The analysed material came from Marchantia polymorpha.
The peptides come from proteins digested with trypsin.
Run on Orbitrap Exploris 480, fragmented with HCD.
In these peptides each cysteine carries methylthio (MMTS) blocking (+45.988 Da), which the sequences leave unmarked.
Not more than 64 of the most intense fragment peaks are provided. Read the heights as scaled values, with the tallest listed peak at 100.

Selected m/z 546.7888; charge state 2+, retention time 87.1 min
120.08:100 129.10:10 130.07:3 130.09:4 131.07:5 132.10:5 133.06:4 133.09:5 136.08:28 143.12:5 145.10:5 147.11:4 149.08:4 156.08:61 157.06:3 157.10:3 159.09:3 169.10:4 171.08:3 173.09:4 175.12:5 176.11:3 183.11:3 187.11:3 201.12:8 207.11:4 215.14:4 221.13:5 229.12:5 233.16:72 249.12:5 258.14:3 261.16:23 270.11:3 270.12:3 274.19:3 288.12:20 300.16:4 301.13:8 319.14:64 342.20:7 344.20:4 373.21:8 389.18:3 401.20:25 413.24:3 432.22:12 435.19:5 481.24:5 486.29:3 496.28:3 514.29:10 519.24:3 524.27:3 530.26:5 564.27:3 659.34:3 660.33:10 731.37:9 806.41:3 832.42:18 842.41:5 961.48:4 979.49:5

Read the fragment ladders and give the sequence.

The precursor, m/z 546.7888 with charge state 2+, has neutral mass 1091.563 Da.

Stepping through the y ions from the C-terminus, beginning from water plus a proton (19.018):
y1 156.08: +137.06 = H
y2 319.14: +163.06 = Y
y3 432.22: +113.08 = L/I
y5 660.33: +228.11 = a gap, perhaps D + L/I, or E + V, or M + P
y6 731.37: +71.04 = A
y7 832.42: +101.05 = T
y8 979.49: +147.07 = F
From: last y ion; to: whole peptide (MH+); difference: 113.08 = L/I

Putting the steps together: LFTA{228.11}LYH. This is not a full sequence. Leu and Ile weigh the same, so both are written L.

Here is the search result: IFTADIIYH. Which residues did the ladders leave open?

- DI: calculated 228.111, observed 228.11
Whole peptide: calculated 1091.565 Da, measured 1091.563.

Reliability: very high
What each peak is: immonium F = 120.08 | a2 = 233.16 | y2 = 319.14 | y1 = 156.08 | immonium Y = 136.08 | internal TADI = 401.20 | b2 = 261.16 | internal TAD = 288.12 | y7 = 832.42 | y3 = 432.22 | y5 = 660.33 | y6 = 731.37 | y2-H2O = 301.13 | internal DI-CO = 201.12 | internal DII = 342.20 | internal DI = 229.12 | y8-H2O++ = 481.24 | y8 = 979.49 | internal TA-CO = 145.10 | internal FT-CO = 221.13 | b5-H2O = 530.26 | internal FT = 249.12 | internal FTAD = 435.19 | internal ADI = 300.16 | internal TA = 173.09 | y8-H2O = 961.48 | b3-H2O = 344.20 | internal TAD-H2O = 270.11 | internal ADII = 413.24